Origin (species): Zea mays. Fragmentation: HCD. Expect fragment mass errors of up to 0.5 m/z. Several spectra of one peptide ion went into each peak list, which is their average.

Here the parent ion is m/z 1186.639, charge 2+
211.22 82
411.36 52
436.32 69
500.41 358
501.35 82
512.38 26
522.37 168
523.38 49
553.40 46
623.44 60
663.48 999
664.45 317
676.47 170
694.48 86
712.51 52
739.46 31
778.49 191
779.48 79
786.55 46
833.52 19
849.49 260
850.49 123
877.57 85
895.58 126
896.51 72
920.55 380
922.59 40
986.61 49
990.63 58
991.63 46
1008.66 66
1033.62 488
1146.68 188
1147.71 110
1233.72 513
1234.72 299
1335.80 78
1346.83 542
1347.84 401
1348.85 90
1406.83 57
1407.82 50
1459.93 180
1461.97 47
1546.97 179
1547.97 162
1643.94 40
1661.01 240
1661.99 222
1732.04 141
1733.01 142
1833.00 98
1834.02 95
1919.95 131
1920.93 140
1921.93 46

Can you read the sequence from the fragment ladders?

Taking the precursor at m/z 1186.639 with its charge of 2+, we get a neutral mass of 2371.263 Da.

Beginning at water plus a proton (19.018), read the y ions from the C-terminus:
y? 500.41: +481.39 = a gap (residues unknown)
y? 663.48: +163.07 = Y
y? 778.49: +115.01 = D
y? 849.49: +71.00 = A
y? 920.55: +71.06 = A
y? 1033.62: +113.07 = L/I
y? 1146.68: +113.06 = L/I
y? 1233.72: +87.04 = S
y? 1346.83: +113.11 = L/I
y? 1459.93: +113.10 = L/I
y? 1546.97: +87.04 = S
y? 1661.01: +114.04 = N
y? 1732.04: +71.03 = A
y? 1833.00: +100.96 = T
y? 1919.95: +86.95 = S
Mass difference, last y ion to MH+: 452.32 = a gap (residues unknown)

Result: <gap 452.32>STANSLLSLLAADY<gap 481.39>, incomplete where a mass is shown. Each L may be isoleucine.

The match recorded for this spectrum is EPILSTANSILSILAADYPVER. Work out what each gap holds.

EPIL weighs 452.263, for the gap of 452.32.
PVER weighs 481.265, for the gap of 481.39.
Peptide mass: 2371.263 Da (calculated).

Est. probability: 0.99
Assignments: b4-NH3 at 436.32; y4 at 500.41; y4+i at 501.35; a5 at 512.38; b5-H2O at 522.37; b6-H2O at 623.44; y5 at 663.48; y5+i at 664.45; b7-H2O at 694.48; b7 at 712.51; y6 at 778.49; y6+i at 779.48; y7 at 849.49; y7+i at 850.49; b9-H2O at 895.58; y8 at 920.55; b10-H2O at 1008.66; y9 at 1033.62; y10 at 1146.68; y10+i at 1147.71; y11 at 1233.72; y11+i at 1234.72; y12 at 1346.83; y12+i at 1347.84; y13 at 1459.93; y14 at 1546.97; y14+i at 1547.97; y15-NH3 at 1643.94; y15 at 1661.01; y15+i at 1661.99; y16 at 1732.04; y16+i at 1733.01; y17 at 1833.00; y17+i at 1834.02; y18 at 1919.95; y18+i at 1920.93